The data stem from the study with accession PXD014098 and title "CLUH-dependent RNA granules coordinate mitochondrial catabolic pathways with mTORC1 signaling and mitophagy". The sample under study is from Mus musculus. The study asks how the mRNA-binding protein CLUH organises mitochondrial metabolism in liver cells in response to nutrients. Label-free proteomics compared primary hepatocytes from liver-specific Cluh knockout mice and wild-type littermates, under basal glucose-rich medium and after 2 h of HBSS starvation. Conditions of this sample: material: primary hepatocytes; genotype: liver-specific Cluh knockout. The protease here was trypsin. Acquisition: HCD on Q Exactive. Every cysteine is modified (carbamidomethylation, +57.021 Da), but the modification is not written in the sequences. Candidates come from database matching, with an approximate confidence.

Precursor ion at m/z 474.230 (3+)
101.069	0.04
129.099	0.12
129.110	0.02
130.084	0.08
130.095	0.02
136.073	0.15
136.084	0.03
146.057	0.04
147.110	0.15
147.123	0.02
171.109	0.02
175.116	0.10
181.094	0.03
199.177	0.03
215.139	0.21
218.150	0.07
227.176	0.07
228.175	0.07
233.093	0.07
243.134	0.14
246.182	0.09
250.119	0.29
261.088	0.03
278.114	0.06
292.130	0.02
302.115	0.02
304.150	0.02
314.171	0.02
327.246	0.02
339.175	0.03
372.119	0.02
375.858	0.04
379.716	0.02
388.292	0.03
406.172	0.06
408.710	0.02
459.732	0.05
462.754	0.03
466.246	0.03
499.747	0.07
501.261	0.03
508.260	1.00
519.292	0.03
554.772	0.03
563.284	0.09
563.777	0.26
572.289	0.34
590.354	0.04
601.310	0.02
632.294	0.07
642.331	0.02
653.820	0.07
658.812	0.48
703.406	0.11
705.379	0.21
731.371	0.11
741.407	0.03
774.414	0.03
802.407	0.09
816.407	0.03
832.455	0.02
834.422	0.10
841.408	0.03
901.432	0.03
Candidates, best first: {"NYQPCVQRAER": "99%"}
Molecular formula: C58H93N21O19S
Calculated mass: 1419.6677 Da
Share of listed intensity explained: 47%
Cleavages seen: 6 of 10
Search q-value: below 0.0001
Source protein: Endoplasmic reticulum aminopeptidase 1 (Erap1, Q9EQH2)
Stretches of unproven order: V6-E10
Explained peaks:
101.069	0.04 ?
129.099	0.12 ?
129.110	0.02 ?
130.084	0.08 ?
130.095	0.02 ?
136.073	0.15 immonium Y
136.084	0.03 ?
146.057	0.04 ?
147.110	0.15 ?
147.123	0.02 ?
171.109	0.02 ?
175.116	0.10 y1
181.094	0.03 ?
199.177	0.03 ?
215.139	0.21 ?
218.150	0.07 ?
227.176	0.07 ?
228.175	0.07 ?
233.093	0.07 ?
243.134	0.14 ?
246.182	0.09 ?
250.119	0.29 a2
261.088	0.03 b2-NH3
278.114	0.06 b2
292.130	0.02 int YQ
302.115	0.02 ?
304.150	0.02 ?
314.171	0.02 ?
327.246	0.02 ?
339.175	0.03 y8^3
372.119	0.02 ?
375.858	0.04 ?
379.716	0.02 y6^2
388.292	0.03 ?
406.172	0.06 b3
408.710	0.02 ?
459.732	0.05 y7^2
462.754	0.03 ?
466.246	0.03 ?
499.747	0.07 y8-NH3^2
501.261	0.03 ?
508.260	1.00 y8^2
519.292	0.03 ?
554.772	0.03 ?
563.284	0.09 y9-H2O^2
563.777	0.26 y9-NH3^2
572.289	0.34 y9^2
590.354	0.04 ?
601.310	0.02 ?
632.294	0.07 ?
642.331	0.02 y5-NH3
653.820	0.07 y10^2
658.812	0.48 ?
703.406	0.11 ?
705.379	0.21 ?
731.371	0.11 ?
741.407	0.03 y6-NH3
774.414	0.03 ?
802.407	0.09 ?
816.407	0.03 ?
832.455	0.02 ?
834.422	0.10 ?
841.408	0.03 ?
901.432	0.03 y7-NH3